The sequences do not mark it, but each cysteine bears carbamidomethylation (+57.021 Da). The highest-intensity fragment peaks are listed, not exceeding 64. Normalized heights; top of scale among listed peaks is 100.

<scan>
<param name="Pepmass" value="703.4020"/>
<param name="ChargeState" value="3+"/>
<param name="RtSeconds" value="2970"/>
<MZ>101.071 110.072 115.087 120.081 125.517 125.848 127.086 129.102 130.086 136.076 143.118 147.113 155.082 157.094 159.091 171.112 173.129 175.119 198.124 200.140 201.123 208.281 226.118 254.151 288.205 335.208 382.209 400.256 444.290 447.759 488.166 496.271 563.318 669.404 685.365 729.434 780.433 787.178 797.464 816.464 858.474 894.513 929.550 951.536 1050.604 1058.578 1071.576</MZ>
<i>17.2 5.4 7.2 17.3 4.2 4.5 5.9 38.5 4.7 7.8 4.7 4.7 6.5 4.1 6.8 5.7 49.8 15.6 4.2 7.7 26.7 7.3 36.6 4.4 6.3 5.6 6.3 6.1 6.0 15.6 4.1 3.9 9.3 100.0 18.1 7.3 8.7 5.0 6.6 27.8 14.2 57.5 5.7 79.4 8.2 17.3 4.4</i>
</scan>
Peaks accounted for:
175.12  y1
288.21  y2
444.29  y4
669.40  y6
335.21  y6++
797.46  y7
894.51  y8
447.76  y8++
951.54  y9
1050.60  y10
201.12  b2
400.26  b4
563.32  b5
816.46  b8
929.55  b9
1058.58  b10
780.43  y7-NH3
254.15  b3-H2O
173.13  a2
127.09  int(GP-CO)
143.12  int(GI-CO)
155.08  int(GP)
171.11  int(GI)
198.12  int(PQ-CO)
200.14  int(AK)
226.12  int(PQ)
382.21  int(VGPQ)
101.07  Q immonium
136.08  Y immonium
Proposed peptides:
* SIAKYPVGIEVGPQPQGVLR: 0.99
PTMs: none
Matched intensity: 78%
Backbone bonds with an ion: 13 of 19
Protein: Aspartoacylase (ASPA, P45381)
Precursor neutral mass: 2107.184 Da
Stretches of unproven order: S1-I2, A3-K4, P6-G8, P15-Q16, G17-V18

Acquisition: The sample analysed here came from Homo sapiens. Experimental condition: run type: fraction series; material: kidney cortex biopsy, pooled; fraction: gel slice 16. Protease: trypsin. The instrument used was Q Exactive HF.